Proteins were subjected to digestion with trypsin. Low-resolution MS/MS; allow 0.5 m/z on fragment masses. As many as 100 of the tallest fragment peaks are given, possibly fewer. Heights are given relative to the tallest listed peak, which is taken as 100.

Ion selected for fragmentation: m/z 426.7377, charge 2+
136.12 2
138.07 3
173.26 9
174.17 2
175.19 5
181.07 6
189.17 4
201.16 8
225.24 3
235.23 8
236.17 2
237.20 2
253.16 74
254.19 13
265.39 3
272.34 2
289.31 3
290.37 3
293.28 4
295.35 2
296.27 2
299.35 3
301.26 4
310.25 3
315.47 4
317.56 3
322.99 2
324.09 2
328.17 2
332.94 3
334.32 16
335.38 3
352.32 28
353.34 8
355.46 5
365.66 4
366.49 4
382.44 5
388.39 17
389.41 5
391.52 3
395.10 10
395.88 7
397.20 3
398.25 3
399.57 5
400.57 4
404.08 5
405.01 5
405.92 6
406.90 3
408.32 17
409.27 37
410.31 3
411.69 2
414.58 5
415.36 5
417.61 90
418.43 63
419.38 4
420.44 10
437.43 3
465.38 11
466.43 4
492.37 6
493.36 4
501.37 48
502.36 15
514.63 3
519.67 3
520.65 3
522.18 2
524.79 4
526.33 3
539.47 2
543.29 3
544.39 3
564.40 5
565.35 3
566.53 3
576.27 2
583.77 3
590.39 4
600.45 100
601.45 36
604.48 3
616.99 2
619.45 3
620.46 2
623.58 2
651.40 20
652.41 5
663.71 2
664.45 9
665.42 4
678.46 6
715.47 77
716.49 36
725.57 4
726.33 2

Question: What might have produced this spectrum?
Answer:
* HDVIVNR - 99%

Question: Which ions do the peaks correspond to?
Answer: 175.19 is y1 | 235.23 is b2-H2O | 253.16 is b2 | 289.31 is y2 | 334.32 is b3-H2O | 352.32 is b3 | 353.34 is b3 M+1 | 388.39 is y3 | 389.41 is y3 M+1 | 417.61 is precursor-H2O++ | 465.38 is b4 | 466.43 is b4 M+1 | 501.37 is y4 | 502.36 is y4 M+1 | 564.40 is b5 | 600.45 is y5 | 601.45 is y5 M+1 | 678.46 is b6 | 715.47 is y6 | 716.49 is y6 M+1

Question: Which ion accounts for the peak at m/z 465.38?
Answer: The peak at m/z 465.38 is b4: the first 4 residues (HDVI), charge 1+.